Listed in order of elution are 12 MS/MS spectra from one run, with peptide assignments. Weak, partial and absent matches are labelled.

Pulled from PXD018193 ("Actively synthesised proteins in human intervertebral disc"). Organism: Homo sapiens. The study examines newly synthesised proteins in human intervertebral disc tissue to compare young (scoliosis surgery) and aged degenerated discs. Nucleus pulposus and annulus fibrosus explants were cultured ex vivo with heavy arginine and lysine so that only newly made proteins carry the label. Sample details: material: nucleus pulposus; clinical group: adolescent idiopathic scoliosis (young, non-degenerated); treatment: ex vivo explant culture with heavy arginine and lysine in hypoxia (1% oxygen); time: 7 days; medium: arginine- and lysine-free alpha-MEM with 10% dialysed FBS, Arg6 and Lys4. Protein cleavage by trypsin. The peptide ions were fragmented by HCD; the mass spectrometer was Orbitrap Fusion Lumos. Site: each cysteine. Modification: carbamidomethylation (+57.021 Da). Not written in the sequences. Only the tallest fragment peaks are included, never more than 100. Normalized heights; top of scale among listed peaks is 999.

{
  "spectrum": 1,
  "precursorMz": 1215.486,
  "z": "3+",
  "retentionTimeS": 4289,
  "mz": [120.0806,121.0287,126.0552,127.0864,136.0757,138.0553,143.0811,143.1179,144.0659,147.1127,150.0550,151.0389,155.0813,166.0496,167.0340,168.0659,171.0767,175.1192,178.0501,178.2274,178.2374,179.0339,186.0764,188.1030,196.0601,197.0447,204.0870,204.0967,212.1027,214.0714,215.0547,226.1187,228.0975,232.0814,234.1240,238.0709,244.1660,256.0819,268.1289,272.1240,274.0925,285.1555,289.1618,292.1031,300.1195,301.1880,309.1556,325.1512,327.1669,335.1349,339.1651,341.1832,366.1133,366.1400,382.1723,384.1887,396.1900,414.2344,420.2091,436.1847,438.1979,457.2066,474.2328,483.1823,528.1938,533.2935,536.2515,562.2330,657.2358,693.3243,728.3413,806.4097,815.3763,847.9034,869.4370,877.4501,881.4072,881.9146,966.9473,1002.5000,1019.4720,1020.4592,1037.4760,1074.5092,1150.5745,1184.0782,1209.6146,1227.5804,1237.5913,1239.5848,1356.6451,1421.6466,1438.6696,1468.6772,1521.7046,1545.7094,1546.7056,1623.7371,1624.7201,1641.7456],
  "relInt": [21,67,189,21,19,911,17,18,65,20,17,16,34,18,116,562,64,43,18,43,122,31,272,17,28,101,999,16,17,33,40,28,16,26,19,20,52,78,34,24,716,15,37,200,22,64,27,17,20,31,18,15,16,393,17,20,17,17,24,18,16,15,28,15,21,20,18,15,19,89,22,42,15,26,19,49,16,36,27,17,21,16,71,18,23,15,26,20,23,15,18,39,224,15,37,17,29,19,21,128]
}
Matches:
1) N[+2204.7724]SSLCALCIGSEK selected as M+1, probable
Theoretical neutral mass: 3642.4316 Da | Matched intensity: 68% | Bonds covered: 8 of 12 | Stretches of unproven order: N1-S2, S3-L4, G10-E12
Identified fragments:
mz,ion
147.1127,y1
420.2091,y4
533.2935,y5
693.3243,y6
806.4097,y7
877.4501,y8
1037.4760,y9
1237.5913,y11
562.2330,b5
1019.4720,b9
1020.4592,y9-NH3
384.1887,b4-H2O
728.3413,b7-H2O
138.0553,ox HexNAc fragment
144.0659,ox HexNAc fragment
168.0659,ox HexNAc-2H2O
186.0764,ox HexNAc-H2O
204.0870,ox HexNAc
274.0925,ox NeuAc-H2O
292.1031,ox NeuAc
366.1400,ox HexHexNAc
528.1938,ox Hex2HexNAc
657.2358,ox HexHexNAcNeuAc
1438.6696,Y0
1641.7456,Y1

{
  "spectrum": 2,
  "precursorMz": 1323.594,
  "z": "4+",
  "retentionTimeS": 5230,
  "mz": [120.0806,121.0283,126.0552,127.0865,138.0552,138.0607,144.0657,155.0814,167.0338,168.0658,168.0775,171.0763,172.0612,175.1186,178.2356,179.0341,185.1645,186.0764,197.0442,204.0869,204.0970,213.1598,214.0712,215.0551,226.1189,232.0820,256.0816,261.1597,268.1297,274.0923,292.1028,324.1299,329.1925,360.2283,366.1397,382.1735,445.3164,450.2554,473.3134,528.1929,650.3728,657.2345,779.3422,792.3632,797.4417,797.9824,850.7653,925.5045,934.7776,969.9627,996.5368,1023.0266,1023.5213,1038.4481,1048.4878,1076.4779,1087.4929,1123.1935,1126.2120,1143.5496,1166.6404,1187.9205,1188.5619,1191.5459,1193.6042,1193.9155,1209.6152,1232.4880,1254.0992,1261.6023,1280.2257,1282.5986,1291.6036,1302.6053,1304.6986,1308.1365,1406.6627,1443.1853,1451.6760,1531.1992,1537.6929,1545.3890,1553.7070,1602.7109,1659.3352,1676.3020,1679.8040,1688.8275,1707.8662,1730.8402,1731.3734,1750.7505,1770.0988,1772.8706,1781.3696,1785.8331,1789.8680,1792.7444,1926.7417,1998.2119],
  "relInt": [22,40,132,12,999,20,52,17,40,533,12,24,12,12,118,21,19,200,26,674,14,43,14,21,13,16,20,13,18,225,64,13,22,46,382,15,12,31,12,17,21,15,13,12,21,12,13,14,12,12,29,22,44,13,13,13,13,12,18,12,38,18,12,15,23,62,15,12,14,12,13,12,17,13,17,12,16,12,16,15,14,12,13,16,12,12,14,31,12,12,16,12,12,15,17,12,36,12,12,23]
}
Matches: unassigned

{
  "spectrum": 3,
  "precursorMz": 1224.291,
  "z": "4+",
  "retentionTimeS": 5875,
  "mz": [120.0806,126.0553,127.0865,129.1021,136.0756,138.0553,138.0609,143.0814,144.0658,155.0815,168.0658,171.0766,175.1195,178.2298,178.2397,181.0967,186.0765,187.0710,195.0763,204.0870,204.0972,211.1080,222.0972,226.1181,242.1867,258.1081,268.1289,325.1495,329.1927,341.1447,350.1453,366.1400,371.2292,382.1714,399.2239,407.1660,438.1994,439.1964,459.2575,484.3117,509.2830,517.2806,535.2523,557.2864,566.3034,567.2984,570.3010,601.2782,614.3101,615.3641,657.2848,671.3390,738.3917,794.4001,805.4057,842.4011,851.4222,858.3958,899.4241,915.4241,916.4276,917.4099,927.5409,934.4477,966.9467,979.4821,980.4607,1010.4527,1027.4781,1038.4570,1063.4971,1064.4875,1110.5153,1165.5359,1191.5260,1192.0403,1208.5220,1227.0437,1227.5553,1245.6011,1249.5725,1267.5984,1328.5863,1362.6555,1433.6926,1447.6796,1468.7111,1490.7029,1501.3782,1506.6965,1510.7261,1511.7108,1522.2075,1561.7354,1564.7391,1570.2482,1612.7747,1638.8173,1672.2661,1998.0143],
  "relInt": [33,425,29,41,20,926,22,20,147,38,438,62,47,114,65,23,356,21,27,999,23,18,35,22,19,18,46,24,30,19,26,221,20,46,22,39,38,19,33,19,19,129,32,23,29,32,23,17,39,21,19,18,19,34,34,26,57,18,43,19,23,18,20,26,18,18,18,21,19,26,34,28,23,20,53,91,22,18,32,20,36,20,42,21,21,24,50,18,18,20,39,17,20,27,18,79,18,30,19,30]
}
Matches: no peptide assigned

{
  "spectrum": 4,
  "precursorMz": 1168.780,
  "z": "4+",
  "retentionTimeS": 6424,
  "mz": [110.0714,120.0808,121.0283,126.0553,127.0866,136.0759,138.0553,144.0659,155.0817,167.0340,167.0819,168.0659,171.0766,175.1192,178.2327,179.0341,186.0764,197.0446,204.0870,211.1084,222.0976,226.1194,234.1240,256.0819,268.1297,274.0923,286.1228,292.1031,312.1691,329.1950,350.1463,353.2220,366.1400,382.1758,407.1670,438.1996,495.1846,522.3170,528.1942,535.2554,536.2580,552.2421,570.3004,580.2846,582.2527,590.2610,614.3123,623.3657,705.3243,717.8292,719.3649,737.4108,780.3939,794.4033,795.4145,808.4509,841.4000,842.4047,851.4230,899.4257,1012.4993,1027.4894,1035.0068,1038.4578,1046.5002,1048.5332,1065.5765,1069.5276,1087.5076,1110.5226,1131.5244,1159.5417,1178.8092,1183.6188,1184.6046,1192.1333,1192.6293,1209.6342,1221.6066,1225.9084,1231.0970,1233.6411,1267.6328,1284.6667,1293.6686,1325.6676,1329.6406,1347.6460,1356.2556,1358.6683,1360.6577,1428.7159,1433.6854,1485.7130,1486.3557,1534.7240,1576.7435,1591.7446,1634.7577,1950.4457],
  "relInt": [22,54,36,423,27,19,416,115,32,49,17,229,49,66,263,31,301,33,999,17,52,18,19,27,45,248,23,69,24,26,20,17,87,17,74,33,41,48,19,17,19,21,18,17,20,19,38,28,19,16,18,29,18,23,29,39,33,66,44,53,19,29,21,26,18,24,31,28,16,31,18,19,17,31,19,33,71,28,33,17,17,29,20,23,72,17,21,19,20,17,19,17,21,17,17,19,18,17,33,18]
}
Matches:
1) LGLSFNSISAVDNGSLANTPHLR with an N-glycan of about 2288 Da, composition not settled, taking the precursor as the M+1 isotope peak, probable
Identified fragments:
mz,ion
175.1192,y1
522.3170,y4
623.3657,y5
737.4108,y6
808.4509,y7
1065.5765,y10
719.3649,b7
1048.5332,b21^2
353.2220,b4-H2O
1358.6683,b14-NH3
138.0553,ox HexNAc fragment
144.0659,ox HexNAc fragment
168.0659,ox HexNAc-2H2O
186.0764,ox HexNAc-H2O
204.0870,ox HexNAc
274.0923,ox NeuAc-H2O
292.1031,ox NeuAc
366.1400,ox HexHexNAc
528.1942,ox Hex2HexNAc
1192.1333,Y0^2
1293.6686,Y1^2
110.0714,imm. H
120.0808,imm. F
1192.6293,Y0^2 13C

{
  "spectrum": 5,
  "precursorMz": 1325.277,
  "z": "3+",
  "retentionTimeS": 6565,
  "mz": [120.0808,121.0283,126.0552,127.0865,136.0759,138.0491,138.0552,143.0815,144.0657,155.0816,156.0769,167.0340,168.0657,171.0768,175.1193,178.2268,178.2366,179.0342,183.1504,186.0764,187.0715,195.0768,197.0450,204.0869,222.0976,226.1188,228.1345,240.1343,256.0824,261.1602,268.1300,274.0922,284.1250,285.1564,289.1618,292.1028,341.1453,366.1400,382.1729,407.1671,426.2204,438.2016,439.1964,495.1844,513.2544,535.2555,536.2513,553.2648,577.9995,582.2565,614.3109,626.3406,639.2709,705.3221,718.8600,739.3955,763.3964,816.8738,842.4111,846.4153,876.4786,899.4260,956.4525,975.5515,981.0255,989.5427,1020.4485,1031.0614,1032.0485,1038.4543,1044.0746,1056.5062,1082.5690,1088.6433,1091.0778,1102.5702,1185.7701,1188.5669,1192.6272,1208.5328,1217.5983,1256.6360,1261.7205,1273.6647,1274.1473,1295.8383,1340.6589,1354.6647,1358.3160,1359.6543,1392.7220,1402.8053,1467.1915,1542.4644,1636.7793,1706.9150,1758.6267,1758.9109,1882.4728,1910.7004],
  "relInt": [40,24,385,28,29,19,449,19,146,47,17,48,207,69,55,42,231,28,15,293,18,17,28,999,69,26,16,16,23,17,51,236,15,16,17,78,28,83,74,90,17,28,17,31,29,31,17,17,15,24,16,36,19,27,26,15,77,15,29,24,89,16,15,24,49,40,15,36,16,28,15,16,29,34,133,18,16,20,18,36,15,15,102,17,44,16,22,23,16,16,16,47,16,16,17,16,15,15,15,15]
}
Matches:
1) NSFN[+1995.7301]ISNLLVLHLSHNR, probable
Theoretical neutral mass: 3972.7846 Da | Matched intensity: 56% | Bonds covered: 10 of 16 | Stretches of unproven order: N1-I5, S6-L8
Identified fragments:
mz,ion
175.1193,y1
289.1618,y2
426.2204,y3
513.2544,y4
626.3406,y5
763.3964,y6
876.4786,y7
975.5515,y8
1088.6433,y9
1402.8053,y12
1102.5702,b10
138.0552,ox HexNAc fragment
144.0657,ox HexNAc fragment
168.0657,ox HexNAc-2H2O
186.0764,ox HexNAc-H2O
204.0869,ox HexNAc
274.0922,ox NeuAc-H2O
292.1028,ox NeuAc
366.1400,ox HexHexNAc
989.5427,Y0^2
1091.0778,Y1^2
1192.6272,Y2^2
1273.6647,Y3^2
1354.6647,Y4^2
228.1345,NI internal
120.0808,imm. F

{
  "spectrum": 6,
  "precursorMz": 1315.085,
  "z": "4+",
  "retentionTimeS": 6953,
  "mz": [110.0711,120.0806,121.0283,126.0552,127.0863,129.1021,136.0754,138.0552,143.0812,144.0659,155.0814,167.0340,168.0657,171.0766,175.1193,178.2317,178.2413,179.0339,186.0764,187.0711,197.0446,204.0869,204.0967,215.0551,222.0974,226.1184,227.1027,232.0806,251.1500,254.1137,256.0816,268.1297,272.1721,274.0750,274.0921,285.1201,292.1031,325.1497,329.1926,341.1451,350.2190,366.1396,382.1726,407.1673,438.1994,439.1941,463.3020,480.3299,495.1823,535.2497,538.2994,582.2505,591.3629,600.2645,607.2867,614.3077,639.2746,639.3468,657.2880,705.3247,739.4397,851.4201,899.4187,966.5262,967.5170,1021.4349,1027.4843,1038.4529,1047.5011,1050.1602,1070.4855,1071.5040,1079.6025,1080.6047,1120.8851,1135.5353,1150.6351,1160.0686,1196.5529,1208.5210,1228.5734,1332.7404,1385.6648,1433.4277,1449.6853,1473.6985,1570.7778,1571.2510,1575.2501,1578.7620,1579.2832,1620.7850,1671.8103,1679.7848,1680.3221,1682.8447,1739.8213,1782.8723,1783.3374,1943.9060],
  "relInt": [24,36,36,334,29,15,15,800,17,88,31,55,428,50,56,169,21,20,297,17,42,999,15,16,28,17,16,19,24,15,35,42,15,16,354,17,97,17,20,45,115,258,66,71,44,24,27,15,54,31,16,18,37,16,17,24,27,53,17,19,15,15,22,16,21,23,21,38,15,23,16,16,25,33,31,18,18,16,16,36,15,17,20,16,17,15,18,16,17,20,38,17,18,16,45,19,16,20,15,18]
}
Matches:
1) VIHLQFNNIASITDDTFCKANDTSYIR plus an N-glycan near 2101 Da; its composition is open, probable
Identified fragments:
mz,ion
175.1193,y1
538.2994,y4
639.3468,y5
350.2190,b3
463.3020,b4
591.3629,b5
1079.6025,b9
1150.6351,b10
1332.7404,b12-H2O
138.0552,ox HexNAc fragment
144.0659,ox HexNAc fragment
168.0657,ox HexNAc-2H2O
186.0764,ox HexNAc-H2O
204.0869,ox HexNAc
274.0921,ox NeuAc-H2O
292.1031,ox NeuAc
366.1396,ox HexHexNAc
1680.3221,Y1^2
1943.9060,Y4^2
251.1500,IH internal
110.0711,imm. H
120.0806,imm. F
136.0754,imm. Y
1080.6047,b9 13C

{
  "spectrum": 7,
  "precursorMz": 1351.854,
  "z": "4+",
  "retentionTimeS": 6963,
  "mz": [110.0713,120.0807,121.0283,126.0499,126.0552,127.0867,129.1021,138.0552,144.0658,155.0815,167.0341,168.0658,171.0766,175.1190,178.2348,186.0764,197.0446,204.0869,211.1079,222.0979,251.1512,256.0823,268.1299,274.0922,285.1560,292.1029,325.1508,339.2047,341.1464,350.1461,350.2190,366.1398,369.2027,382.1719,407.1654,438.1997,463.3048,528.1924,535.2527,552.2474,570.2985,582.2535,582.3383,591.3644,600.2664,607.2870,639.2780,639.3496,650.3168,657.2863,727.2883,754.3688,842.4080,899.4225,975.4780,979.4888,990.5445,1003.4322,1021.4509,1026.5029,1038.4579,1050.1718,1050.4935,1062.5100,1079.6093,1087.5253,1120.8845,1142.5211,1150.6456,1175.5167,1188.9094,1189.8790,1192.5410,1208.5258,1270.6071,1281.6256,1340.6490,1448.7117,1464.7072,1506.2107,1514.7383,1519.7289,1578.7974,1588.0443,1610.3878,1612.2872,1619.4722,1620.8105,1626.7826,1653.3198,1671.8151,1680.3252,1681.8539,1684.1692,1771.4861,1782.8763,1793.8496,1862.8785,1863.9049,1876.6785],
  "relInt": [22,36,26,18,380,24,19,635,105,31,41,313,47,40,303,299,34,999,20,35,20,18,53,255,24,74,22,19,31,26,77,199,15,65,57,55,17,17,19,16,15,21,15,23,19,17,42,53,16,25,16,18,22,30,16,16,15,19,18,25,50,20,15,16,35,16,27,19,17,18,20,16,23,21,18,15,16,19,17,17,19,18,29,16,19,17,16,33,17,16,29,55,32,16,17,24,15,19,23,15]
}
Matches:
1) VIHLQFNNIASITDDTFCKANDTSYIR with an N-glycan of about 2247 Da, composition not settled, taking the precursor as the M+1 isotope peak, probable
Identified fragments:
mz,ion
175.1190,y1
639.3496,y5
754.3688,y6
350.2190,b3
463.3048,b4
591.3644,b5
1079.6093,b9
1150.6456,b10
1681.8539,b15
1782.8763,b16
1087.5253,y19-NH3^2
138.0552,ox HexNAc fragment
144.0658,ox HexNAc fragment
168.0658,ox HexNAc-2H2O
186.0764,ox HexNAc-H2O
204.0869,ox HexNAc
274.0922,ox NeuAc-H2O
292.1029,ox NeuAc
366.1398,ox HexHexNAc
528.1924,ox Hex2HexNAc
1578.7974,Y0^2
1680.3252,Y1^2
1862.8785,Y3^2
251.1512,IH internal
110.0713,imm. H
120.0807,imm. F

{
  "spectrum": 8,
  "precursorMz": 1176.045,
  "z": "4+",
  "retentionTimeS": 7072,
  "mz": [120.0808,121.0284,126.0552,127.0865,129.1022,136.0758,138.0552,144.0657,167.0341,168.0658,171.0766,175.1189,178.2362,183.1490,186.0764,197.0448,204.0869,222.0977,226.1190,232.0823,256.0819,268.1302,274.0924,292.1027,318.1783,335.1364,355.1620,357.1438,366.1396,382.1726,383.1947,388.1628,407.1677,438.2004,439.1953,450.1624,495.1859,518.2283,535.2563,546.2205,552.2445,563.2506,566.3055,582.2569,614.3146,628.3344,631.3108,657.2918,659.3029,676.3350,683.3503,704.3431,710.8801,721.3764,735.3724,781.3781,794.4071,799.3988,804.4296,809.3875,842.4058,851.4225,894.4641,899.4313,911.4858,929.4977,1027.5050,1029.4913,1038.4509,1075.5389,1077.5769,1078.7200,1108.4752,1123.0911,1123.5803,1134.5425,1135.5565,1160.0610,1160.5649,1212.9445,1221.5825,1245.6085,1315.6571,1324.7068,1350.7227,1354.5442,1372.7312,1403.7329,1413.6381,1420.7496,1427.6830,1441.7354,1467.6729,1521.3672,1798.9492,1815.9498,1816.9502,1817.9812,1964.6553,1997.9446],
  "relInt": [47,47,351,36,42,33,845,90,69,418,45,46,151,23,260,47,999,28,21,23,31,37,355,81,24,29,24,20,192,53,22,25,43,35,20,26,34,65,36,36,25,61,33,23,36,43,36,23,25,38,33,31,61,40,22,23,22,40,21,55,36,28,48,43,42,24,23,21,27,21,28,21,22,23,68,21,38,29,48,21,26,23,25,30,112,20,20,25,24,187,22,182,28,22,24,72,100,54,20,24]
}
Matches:
1) IADTN[+1954.7036]ITSIPQGLPPSLTELHLDGNK selected as M+2, probable
Theoretical neutral mass: 4698.1428 Da | Matched intensity: 56% | Bonds covered: 5 of 25 | Stretches of unproven order: I1-I6, T7-I9, P10-L13, P14-L20, H21-D23, G24-K26
Identified fragments:
mz,ion
318.1783,y3
683.3503,y6
1420.7496,y13
710.8801,y13^2
1815.9498,y17
628.3344,b6
929.4977,b9
1324.7068,b13
129.1022,y1-H2O
1798.9492,y17-NH3
383.1947,b4-H2O
911.4858,b9-H2O
138.0552,ox HexNAc fragment
144.0657,ox HexNAc fragment
168.0658,ox HexNAc-2H2O
186.0764,ox HexNAc-H2O
204.0869,ox HexNAc
274.0924,ox NeuAc-H2O
292.1027,ox NeuAc
366.1396,ox HexHexNAc
1212.9445,Y5^3
1372.7312,Y0^2
226.1190,PQ internal
1816.9502,y17 13C

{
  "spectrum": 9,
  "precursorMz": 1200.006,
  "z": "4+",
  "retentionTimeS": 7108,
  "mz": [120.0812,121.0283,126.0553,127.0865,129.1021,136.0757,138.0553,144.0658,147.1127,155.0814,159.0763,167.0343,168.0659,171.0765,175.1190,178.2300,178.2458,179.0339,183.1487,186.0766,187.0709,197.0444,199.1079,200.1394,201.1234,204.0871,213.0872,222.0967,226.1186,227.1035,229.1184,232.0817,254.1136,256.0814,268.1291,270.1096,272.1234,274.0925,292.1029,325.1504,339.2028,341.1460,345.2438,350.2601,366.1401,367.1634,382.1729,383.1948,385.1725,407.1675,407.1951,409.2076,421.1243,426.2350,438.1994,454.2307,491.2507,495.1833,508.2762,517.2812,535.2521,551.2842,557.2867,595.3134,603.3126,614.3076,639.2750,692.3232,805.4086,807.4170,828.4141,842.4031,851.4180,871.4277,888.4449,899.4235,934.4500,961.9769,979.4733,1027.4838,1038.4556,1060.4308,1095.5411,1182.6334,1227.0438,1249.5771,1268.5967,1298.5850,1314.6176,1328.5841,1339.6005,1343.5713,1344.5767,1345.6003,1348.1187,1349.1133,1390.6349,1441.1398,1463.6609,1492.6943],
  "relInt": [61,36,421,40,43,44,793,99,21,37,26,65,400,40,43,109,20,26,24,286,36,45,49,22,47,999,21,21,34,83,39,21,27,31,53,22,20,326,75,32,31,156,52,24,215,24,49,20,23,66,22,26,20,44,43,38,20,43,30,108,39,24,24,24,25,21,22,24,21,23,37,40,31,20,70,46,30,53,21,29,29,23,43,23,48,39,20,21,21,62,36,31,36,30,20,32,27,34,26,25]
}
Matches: no reliable match

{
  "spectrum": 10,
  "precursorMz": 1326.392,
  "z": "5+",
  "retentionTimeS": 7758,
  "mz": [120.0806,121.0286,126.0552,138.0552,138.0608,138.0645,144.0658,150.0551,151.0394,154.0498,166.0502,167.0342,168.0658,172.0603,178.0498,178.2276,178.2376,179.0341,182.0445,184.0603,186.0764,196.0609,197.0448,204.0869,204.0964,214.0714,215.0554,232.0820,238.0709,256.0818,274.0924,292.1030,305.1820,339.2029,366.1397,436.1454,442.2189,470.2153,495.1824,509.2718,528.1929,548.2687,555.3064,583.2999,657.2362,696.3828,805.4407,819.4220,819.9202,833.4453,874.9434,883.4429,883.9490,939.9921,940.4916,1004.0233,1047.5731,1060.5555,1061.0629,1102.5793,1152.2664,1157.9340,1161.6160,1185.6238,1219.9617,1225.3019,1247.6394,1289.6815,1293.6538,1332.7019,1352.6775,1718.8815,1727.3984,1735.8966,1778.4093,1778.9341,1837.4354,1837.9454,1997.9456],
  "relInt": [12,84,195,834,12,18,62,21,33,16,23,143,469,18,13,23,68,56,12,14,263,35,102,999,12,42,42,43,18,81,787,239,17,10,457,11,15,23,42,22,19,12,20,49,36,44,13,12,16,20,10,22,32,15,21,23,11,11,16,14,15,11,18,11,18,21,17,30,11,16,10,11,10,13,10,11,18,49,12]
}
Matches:
1) GFQHLLHTLNQPNHQLQLTTGNGLFINESAK plus an N-glycan near 3156 Da; its composition is open, taking the precursor as the M+1 isotope peak, probable
Identified fragments:
mz,ion
305.1820,y3
548.2687,y5
470.2153,b4
583.2999,b5
696.3828,b6
833.4453,b7
1047.5731,b9
1161.6160,b10
1289.6815,b11
819.4220,b14^2
883.4429,b15^2
939.9921,b16^2
1004.0233,b17^2
1060.5555,b18^2
874.9434,b15-NH3^2
1102.5793,b19-NH3^2
442.2189,a4
555.3064,a5
138.0552,ox HexNAc fragment
144.0658,ox HexNAc fragment
168.0658,ox HexNAc-2H2O
186.0764,ox HexNAc-H2O
204.0869,ox HexNAc
366.1397,ox HexHexNAc
528.1929,ox Hex2HexNAc
1225.3019,Y1^3
1735.8966,Y0^2
1837.4354,Y1^2
120.0806,imm. F
819.9202,b14^2 13C
883.9490,b15^2 13C
940.4916,b16^2 13C
1061.0629,b18^2 13C
1837.9454,Y1^2 13C

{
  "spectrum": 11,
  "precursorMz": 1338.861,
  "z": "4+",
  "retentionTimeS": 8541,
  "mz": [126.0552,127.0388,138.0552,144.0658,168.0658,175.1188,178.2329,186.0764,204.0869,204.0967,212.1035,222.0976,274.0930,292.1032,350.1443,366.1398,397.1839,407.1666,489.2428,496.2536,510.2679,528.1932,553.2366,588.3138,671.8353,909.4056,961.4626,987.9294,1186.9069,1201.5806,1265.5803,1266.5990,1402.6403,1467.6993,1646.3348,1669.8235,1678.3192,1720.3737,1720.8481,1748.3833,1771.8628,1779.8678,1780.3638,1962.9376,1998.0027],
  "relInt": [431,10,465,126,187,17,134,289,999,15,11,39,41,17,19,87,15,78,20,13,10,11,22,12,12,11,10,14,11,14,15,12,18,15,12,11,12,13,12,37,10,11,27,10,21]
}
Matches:
1) VPNNALEGLEN[+1995.7301]LTALYLQHNEIQEVGSSM[+15.9949]R selected as M+1, probable
Theoretical neutral mass: 5350.3815 Da | Matched intensity: 73% | Bonds covered: 6 of 29 | Stretches of unproven order: V1-A5, L6-Q18, N20-I22, Q23-V25, G26-M29
Identified fragments:
mz,ion
175.1188,y1
553.2366,y5
909.4056,y8
1265.5803,y11
1402.6403,y12
496.2536,b5
489.2428,y5-CH4SO
588.3138,y6-CH4SO
1201.5806,y11-CH4SO
138.0552,ox HexNAc fragment
144.0658,ox HexNAc fragment
168.0658,ox HexNAc-2H2O
186.0764,ox HexNAc-H2O
204.0869,ox HexNAc
274.0930,ox NeuAc-H2O
292.1032,ox NeuAc
366.1398,ox HexHexNAc
528.1932,ox Hex2HexNAc
1186.9069,Y1^3
1678.3192,Y0^2
1779.8678,Y1^2
212.1035,PN internal
397.1839,PNNA internal
510.2679,PNNAL internal
1780.3638,Y1^2 13C

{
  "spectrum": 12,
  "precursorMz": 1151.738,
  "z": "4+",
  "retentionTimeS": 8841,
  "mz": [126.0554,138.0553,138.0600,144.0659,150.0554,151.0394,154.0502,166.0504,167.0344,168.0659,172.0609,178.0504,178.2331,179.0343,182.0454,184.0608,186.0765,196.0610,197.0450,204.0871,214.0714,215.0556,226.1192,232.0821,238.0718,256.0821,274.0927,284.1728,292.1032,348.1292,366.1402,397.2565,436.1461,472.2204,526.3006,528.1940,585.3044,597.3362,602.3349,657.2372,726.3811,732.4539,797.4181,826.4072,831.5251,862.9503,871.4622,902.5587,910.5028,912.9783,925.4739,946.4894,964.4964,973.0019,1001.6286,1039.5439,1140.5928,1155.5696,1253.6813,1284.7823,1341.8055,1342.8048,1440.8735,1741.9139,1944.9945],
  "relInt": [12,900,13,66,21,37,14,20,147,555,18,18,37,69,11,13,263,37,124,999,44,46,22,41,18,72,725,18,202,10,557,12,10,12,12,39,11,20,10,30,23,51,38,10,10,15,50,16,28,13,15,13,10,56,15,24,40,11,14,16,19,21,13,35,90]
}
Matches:
1) GLGFN[+2861.0001]LTELAEAEIHK selected as M+1, probable
Theoretical neutral mass: 4601.9047 Da | Matched intensity: 82% | Bonds covered: 10 of 15 | Stretches of unproven order: G1-N5, H15-K16
Identified fragments:
mz,ion
284.1728,y2
397.2565,y3
526.3006,y4
597.3362,y5
726.3811,y6
797.4181,y7
910.5028,y8
1039.5439,y9
1140.5928,y10
1253.6813,y11
602.3349,b6
472.2204,b5-NH3
585.3044,b6-NH3
138.0553,ox HexNAc fragment
144.0659,ox HexNAc fragment
168.0659,ox HexNAc-2H2O
186.0765,ox HexNAc-H2O
204.0871,ox HexNAc
274.0927,ox NeuAc-H2O
292.1032,ox NeuAc
366.1402,ox HexHexNAc
528.1940,ox Hex2HexNAc
657.2372,ox HexHexNAcNeuAc
871.4622,Y0^2
973.0019,Y1^2
1155.5696,Y3^2
1741.9139,Y0
1944.9945,Y1